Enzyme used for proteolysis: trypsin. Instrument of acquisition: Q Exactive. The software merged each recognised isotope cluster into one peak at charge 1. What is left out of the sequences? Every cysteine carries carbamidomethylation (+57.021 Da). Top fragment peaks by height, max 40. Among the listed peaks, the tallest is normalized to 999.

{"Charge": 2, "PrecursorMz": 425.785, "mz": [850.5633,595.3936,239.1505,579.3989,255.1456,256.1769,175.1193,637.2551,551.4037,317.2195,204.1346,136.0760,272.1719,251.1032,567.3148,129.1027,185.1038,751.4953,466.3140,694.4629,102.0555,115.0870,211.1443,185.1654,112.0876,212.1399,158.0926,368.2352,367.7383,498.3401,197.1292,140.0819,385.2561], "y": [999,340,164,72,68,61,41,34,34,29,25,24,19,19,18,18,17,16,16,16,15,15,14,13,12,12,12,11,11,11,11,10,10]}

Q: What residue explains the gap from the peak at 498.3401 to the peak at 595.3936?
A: Gap 97.0535: proline (P), residue mass 97.0528.

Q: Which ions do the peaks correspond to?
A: y(1) (175.1193), y(2) (272.1719), y(3) (385.2561), y(4) (498.3401), y(5) (595.3936), y(6) (751.4953), b(2) (256.1769), b(4) (466.3140), b(5) (579.3989), y(1)-17 (158.0926), y(2)-17 (255.1456), y(6)-17^2 (367.7383), b(2)-17 (239.1505), a(5) (551.4037), prec (850.5633), Imm-R-17 (112.0876)

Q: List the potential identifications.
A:
- VRPLLPR (confidence 0.99)

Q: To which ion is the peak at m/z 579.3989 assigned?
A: mz=579.3989; ion=b(5); description=the first 5 residues (VRPLL), charge 1+

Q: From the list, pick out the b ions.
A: b2, b4 and b5.

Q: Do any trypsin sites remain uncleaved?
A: It has none.